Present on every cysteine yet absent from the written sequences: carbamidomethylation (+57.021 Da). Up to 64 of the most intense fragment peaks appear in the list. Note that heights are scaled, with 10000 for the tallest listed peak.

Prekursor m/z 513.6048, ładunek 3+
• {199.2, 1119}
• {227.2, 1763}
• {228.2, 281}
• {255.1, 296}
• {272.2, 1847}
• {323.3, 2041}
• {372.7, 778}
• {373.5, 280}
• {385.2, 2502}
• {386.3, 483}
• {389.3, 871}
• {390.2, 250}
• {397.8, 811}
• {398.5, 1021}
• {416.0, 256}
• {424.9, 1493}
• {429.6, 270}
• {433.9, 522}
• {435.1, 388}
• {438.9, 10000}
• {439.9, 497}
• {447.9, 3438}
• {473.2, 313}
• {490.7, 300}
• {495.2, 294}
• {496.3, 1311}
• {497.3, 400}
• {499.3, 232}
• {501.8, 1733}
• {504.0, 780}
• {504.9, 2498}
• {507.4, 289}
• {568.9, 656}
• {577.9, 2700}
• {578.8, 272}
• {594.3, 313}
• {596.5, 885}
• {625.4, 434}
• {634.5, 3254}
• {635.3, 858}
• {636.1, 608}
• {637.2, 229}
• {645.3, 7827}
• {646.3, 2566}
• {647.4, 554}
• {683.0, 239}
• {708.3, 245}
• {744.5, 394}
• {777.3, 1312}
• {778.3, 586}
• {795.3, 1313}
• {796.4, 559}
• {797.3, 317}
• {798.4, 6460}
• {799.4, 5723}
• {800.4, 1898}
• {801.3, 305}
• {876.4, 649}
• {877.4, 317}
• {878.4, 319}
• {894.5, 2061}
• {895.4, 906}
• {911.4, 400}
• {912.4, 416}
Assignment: HTLLEGGSVMEIPR - near certain
Chemical formula: C66H111N19O21S; Theoretical neutral mass: 1537.7923 Da; Precursor mass error: +0.2 ppm; Backbone bonds with an ion: 7 of 13; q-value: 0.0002; Protein: Beta-fructofuranosidase (KP509_20G018500, A0A8T2SHB2); Protein positions: 499-512; Precursor neutral mass: 1537.793 Da
Fragment matches: 272.2: y2 +PR | 385.2: y3 +I | 645.3: y5 +ME | 323.3: y5²⁺ | 744.5: y6 +V | 372.7: y6²⁺ | 473.2: y9²⁺ +GGS | 708.3: b7 | 795.3: b8 +S | 398.5: b8²⁺ | 894.5: b9 +V | 447.9: b9²⁺ | 577.9: b11²⁺ +ME | 634.5: b12²⁺ +I | 683.0: b13²⁺ +P | 255.1: y2-NH3 | 496.3: y4-H2O | 777.3: b8-H2O | 389.3: b8-H2O²⁺ | 876.4: b9-H2O | 438.9: b9-H2O²⁺ | 386.3: y3 M+1 | 646.3: y5 M+1 | 778.3: b8-H2O M+1 | 796.4: b8 M+1 | 877.4: b9-H2O M+1 | 895.4: b9 M+1

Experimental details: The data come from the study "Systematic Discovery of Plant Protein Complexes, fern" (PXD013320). This one is from Ceratopteris richardii. Experimental condition: run type: fraction series; material: frond extract; extract: native extract, size exclusion chromatography. Proteolytic enzyme: trypsin. The mass spectrometer was Orbitrap Fusion. Low-resolution MS/MS; allow 0.5 m/z on fragment masses.